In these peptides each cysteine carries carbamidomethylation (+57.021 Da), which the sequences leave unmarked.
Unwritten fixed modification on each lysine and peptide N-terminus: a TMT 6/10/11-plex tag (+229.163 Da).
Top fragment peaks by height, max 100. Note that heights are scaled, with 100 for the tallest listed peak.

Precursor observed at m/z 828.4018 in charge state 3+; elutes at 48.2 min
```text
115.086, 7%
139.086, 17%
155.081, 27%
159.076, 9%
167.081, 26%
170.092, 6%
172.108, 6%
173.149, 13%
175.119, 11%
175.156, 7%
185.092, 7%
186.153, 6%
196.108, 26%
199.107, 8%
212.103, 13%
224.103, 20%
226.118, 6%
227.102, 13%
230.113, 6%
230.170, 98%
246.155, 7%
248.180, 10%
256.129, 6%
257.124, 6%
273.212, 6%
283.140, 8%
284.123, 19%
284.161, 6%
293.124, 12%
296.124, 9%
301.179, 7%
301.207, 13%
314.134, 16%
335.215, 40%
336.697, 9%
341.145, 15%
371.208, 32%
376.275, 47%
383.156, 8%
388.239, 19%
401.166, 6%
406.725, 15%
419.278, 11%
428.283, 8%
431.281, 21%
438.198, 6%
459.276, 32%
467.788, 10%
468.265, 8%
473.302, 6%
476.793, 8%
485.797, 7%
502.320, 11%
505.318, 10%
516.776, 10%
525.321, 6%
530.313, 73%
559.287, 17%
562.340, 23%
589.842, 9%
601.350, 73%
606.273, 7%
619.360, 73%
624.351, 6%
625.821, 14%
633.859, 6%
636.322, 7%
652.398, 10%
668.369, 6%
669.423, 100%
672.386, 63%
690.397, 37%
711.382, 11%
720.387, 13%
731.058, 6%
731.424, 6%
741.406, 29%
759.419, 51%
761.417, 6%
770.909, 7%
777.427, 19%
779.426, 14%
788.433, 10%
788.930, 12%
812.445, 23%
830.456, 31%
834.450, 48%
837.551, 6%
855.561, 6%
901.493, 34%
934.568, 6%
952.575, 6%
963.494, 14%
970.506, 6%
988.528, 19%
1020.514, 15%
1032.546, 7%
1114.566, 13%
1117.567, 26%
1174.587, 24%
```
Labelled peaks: 376.275 -> y1, 505.318 -> y2, 562.340 -> y3, 619.360 -> y4, 690.397 -> y5, 777.427 -> y6, 834.450 -> y7, 963.494 -> y8, 1020.514 -> y9, 1117.567 -> y10, 559.287 -> y10++, 1174.587 -> y11, 636.322 -> y12++, 301.207 -> b1, 388.239 -> b2, 459.276 -> b3, 530.313 -> b4, 601.350 -> b5, 672.386 -> b6, 759.419 -> b7, 830.456 -> b8, 901.493 -> b9, 988.528 -> b10, 301.179 -> y4-H2O++, 336.697 -> y5-H2O++, 741.406 -> b7-H2O, 812.445 -> b8-H2O, 970.506 -> b10-H2O, 1114.566 -> b12-H3PO4, 273.212 -> a1, 431.281 -> a3, 502.320 -> a4, 731.424 -> a7, 155.081 -> internal PG, 159.076 -> internal SA, 212.103 -> internal GPG, 230.113 -> internal SAA, 284.123 -> internal PGE, 341.145 -> internal GPGE, 438.198 -> internal PGPGE, 230.170 -> intact tag
Candidate peptides:
  ASAAAASAASGS[Phospho]PGPGEGSAGGEK, 95%
PTMs: phosphorylation on S12
Theoretical neutral mass: 2482.1743 Da
Error: +3.7 ppm
Share of listed intensity explained: 61%
Bonds covered: 22 of 23
Organism: Homo sapiens

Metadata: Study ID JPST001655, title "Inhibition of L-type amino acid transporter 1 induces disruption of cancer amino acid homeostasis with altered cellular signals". The sample under study is from Homo sapiens. Conditions of this sample: material: biliary tract cancer cells; strain: KKU-100; time: 15 min; extract: Fe(III)-IMAC phosphopeptide enrichment. The protein sample was treated with trypsin for digestion. Instrument: Q Exactive.